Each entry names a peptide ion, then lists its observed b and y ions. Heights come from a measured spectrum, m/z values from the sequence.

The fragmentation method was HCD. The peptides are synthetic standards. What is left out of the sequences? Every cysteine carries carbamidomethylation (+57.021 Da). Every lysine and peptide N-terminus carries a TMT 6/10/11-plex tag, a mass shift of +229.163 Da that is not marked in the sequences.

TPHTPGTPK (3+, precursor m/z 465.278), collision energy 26
237.168:16 [y2(2+)]
283.168:57 [b3(2+)]
287.692:6 [y3(2+)]
331.218:10 [b1]
333.692:85 [b4(2+)]
364.729:100 [y5(2+)]
376.276:8 [y1]
410.729:10 [b6(2+)]
415.253:16 [y6(2+)]
461.253:12 [b7(2+)]
473.328:93 [y2]
565.330:37 [b3]
574.376:7 [y3]
631.398:19 [y4]
666.377:72 [b4]
728.450:87 [y5]

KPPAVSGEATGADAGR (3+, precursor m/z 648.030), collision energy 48
175.119:39 [y1]
232.140:6 [y2]
294.218:24 [b1(2+)]
303.178:100 [y3]
342.744:18 [b2(2+)]
391.270:2 [b3(2+)]
418.204:5 [y4]
426.789:26 [b4(2+)]
476.323:7 [b5(2+)]
489.242:2 [y5]
519.839:6 [b6(2+)]
546.263:7 [y6]
548.350:6 [b7(2+)]
587.428:19 [b1]
612.871:9 [b8(2+)]
647.311:5 [y7]
718.348:7 [y8]
847.390:1 [y9]
852.571:1 [b4]
904.412:4 [y10]
991.444:8 [y11]
1090.512:3 [y12]
1161.549:2 [y13]
1258.602:3 [y14]
1355.655:4 [y15]

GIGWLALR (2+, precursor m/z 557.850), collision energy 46
175.119:100 [y1]
287.192:38 [b1]
288.203:11 [y2]
359.240:8 [y3]
400.276:23 [b2]
457.297:78 [b3]
472.324:7 [y4]
643.377:96 [b4]
658.404:3 [y5]
715.425:12 [y6]
756.461:39 [b5]
827.498:13 [b6]
828.509:9 [y7]

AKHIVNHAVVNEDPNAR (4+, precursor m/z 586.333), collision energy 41
175.119:29 [y1]
229.130:4 [y4(2+)]
246.156:4 [y2]
265.846:2 [b3(3+)]
301.207:4 [b1]
329.736:13 [b2(2+)]
336.564:2 [b5(3+)]
360.199:2 [y3]
374.578:3 [b6(3+)]
398.266:100 [b3(2+)]
420.264:5 [b7(3+)]
443.943:1 [b8(3+)]
454.808:44 [b4(2+)]
457.252:88 [y4]
504.342:26 [b5(2+)]
561.363:62 [b6(2+)]
572.279:3 [y5]
629.893:2 [b7(2+)]
658.465:5 [b2]
795.524:8 [b3]
815.364:5 [y7]
908.608:2 [b4]
914.433:5 [y8]
1013.501:3 [y9]
1084.602:1 [b16(2+)]

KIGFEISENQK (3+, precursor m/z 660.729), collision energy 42
294.218:19 [b1(2+)]
350.760:9 [b2(2+)]
376.276:75 [y1]
379.270:35 [b3(2+)]
452.805:34 [b4(2+)]
504.334:29 [y2]
517.326:100 [b5(2+)]
573.868:20 [b6(2+)]
587.428:27 [b1]
617.384:15 [b7(2+)]
618.377:32 [y3]
681.905:11 [b8(2+)]
700.512:8 [b2]
738.927:7 [b9(2+)]
747.420:16 [y4]
757.534:10 [b3]
834.452:40 [y5]
947.536:7 [y6]
1033.645:15 [b5]
1076.578:6 [y7]
1146.729:4 [b6]
1393.752:5 [y10]

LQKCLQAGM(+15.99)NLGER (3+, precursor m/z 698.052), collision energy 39
175.119:100 [y1]
304.162:6 [y2]
343.254:50 [b1]
361.183:17 [y3]
414.789:28 [b3(2+)]
471.313:25 [b2]
474.267:14 [y4]
494.804:61 [b4(2+)]
551.346:44 [b5(2+)]
588.310:22 [y5]
615.376:86 [b6(2+)]
650.894:33 [b7(2+)]
679.405:44 [b8(2+)]
752.923:6 [b9(2+)]
809.944:6 [b10(2+)]
959.518:3 [b13(2+)]

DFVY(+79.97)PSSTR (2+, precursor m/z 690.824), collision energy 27
175.119:49 [y1]
276.167:28 [y2]
345.197:100 [b1]
363.199:23 [y3]
450.231:2 [y4]
492.266:27 [b2]
547.283:32 [y5]
591.334:28 [b3]
790.313:12 [y6]
834.364:34 [b4]
889.382:12 [y7]
1018.448:9 [b6]
1036.450:33 [y8]
1105.480:2 [b7]
1206.528:5 [b8]

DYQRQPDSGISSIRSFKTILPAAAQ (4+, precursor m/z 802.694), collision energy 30
147.076:100 [y1]
218.114:48 [y2]
289.151:6 [y3]
345.197:15 [b1]
396.714:21 [b4(2+)]
457.241:29 [y5]
460.743:15 [b5(2+)]
508.260:3 [b2]
566.783:77 [b7(2+)]
570.325:3 [y6]
611.653:6 [b14(3+)]
636.319:5 [b3]
638.810:3 [b9(2+)]
792.420:11 [b4]
842.455:6 [b18(3+)]
880.150:17 [b19(3+)]
917.845:44 [b20(3+)]
950.196:5 [b21(3+)]
955.192:12 [y24(3+)]
973.875:29 [b22(3+)]
997.554:30 [b23(3+)]
1021.233:23 [b24(3+)]
1038.604:26 [y18(2+)]
1132.558:6 [b7]
1144.644:5 [y20(2+)]

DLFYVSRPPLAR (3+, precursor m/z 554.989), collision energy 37
175.119:61 [y1]
228.650:2 [y4(2+)]
246.156:3 [y2]
277.176:18 [y5(2+)]
345.197:22 [b1]
355.227:2 [y6(2+)]
359.240:3 [y3]
398.743:5 [y7(2+)]
448.277:3 [y8(2+)]
456.293:7 [y4]
458.281:30 [b2]
529.809:5 [y9(2+)]
553.346:100 [y5]
555.811:56 [b7(2+)]
603.343:9 [y10(2+)]
604.337:8 [b8(2+)]
605.350:76 [b3]
652.864:2 [b9(2+)]
659.885:45 [y11(2+)]
709.406:25 [b10(2+)]
744.924:26 [b11(2+)]
768.413:60 [b4]
796.479:1 [y7]
867.481:15 [b5]
954.513:17 [b6]
1304.720:1 [b9]

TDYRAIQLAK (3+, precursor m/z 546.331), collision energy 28
331.218:4 [b1]
376.276:12 [y1]
383.208:6 [b4(2+)]
418.727:2 [b5(2+)]
446.245:65 [b2]
447.313:23 [y2]
475.269:2 [b6(2+)]
514.843:2 [y7(2+)]
539.298:5 [b7(2+)]
560.397:16 [y3]
595.840:3 [b8(2+)]
596.374:100 [y8(2+)]
609.308:4 [b3]
631.359:3 [b9(2+)]
653.888:3 [y9(2+)]
688.456:12 [y4]
801.540:3 [y5]
872.577:5 [y6]
949.530:1 [b6]
1077.589:1 [b7]

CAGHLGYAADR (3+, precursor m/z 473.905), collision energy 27
175.119:15 [y1]
298.145:2 [y5(2+)]
328.163:100 [b4(2+)]
361.183:6 [y3]
383.198:4 [y7(2+)]
384.705:26 [b5(2+)]
413.216:26 [b6(2+)]
432.220:13 [y4]
451.728:5 [y8(2+)]
461.238:2 [b2]
494.747:8 [b7(2+)]
515.757:1 [y10(2+)]
518.259:24 [b3]
530.266:7 [b8(2+)]
565.784:2 [b9(2+)]
595.283:15 [y5]
623.298:10 [b10(2+)]
652.305:80 [y6]
655.318:26 [b4]
765.389:23 [y7]

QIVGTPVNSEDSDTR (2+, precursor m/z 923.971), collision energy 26
175.119:10 [y1]
276.167:100 [y2]
358.229:34 [b1]
391.194:1 [y3]
471.313:31 [b2]
478.226:34 [y4]
570.381:34 [b3]
593.253:8 [y5]
627.403:9 [b4]
722.295:1 [y6]
728.450:34 [b5]
809.327:3 [y7]
1038.615:3 [b8]
1119.491:24 [y10]
1125.646:1 [b9]
1220.539:4 [y11]
1254.689:4 [b10]
1277.560:22 [y12]
1369.716:15 [b11]
1376.629:16 [y13]
1456.748:1 [b12]
1489.713:11 [y14]
1571.775:25 [b13]

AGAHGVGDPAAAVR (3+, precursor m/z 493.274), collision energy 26
175.119:9 [y1]
283.666:58 [b4(2+)]
292.679:13 [y6(2+)]
312.177:100 [b5(2+)]
345.224:2 [y3]
358.229:3 [b2]
361.711:12 [b6(2+)]
390.222:10 [b7(2+)]
416.262:7 [y4]
429.266:36 [b3]
447.735:49 [b8(2+)]
487.299:9 [y5]
496.262:2 [b9(2+)]

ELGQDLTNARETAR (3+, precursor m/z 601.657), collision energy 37
175.119:29 [y1]
246.156:3 [y2]
316.677:1 [y5(2+)]
347.204:10 [y3]
352.196:4 [y6(2+)]
359.213:17 [b1]
409.217:2 [y7(2+)]
459.741:3 [y8(2+)]
472.297:15 [b2]
476.246:9 [y4]
516.283:100 [y9(2+)]
529.318:12 [b3]
573.797:3 [y10(2+)]
637.826:1 [y11(2+)]
657.377:12 [b4]
664.362:4 [b10(2+)]
666.337:10 [y12(2+)]
722.879:20 [y13(2+)]
728.883:5 [b11(2+)]
772.404:83 [b5]
779.407:9 [b12(2+)]
814.926:16 [b13(2+)]
817.427:1 [y7]
885.488:8 [b6]
918.475:1 [y8]
986.536:3 [b7]
1031.559:2 [y9]
1100.578:2 [b8]
1171.616:1 [b9]